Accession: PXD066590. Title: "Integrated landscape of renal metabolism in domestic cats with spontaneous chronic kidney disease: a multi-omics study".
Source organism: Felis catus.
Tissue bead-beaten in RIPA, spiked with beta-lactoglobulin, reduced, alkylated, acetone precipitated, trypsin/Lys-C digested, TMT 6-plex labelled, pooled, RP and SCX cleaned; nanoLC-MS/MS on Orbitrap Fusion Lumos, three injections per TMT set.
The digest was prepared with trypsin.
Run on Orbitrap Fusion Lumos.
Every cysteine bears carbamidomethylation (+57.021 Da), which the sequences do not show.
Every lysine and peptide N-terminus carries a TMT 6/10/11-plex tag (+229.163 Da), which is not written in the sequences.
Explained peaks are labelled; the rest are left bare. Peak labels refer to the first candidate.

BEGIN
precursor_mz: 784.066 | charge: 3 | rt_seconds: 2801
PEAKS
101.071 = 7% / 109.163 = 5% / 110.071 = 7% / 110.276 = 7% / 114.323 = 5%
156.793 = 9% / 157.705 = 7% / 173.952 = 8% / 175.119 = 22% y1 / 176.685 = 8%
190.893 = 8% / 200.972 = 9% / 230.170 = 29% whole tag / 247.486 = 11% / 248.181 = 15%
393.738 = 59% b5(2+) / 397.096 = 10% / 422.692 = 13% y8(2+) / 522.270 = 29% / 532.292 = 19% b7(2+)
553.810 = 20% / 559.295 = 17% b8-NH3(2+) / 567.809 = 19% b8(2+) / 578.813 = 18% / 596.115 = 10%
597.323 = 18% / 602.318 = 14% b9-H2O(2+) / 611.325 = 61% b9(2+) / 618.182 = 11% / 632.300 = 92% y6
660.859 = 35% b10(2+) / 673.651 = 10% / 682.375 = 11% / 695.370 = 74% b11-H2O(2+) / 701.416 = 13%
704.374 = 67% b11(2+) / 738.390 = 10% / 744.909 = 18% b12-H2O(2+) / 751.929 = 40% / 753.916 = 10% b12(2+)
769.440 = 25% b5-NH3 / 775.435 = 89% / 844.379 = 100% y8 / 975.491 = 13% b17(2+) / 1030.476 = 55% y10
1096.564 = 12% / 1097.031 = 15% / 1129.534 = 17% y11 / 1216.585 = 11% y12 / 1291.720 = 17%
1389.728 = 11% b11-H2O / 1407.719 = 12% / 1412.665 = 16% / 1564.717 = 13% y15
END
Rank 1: ALRTDYNASVSVPDSSGPER, probability 99%
PTMs: only the fixed ones; Calculated monoisotopic mass: 2349.1764 Da; Measured neutral mass: 2349.176 Da; Order not fixed by the main ion series: A1-D5, Y6-N7, P13-D14, S15-G17, P18-E19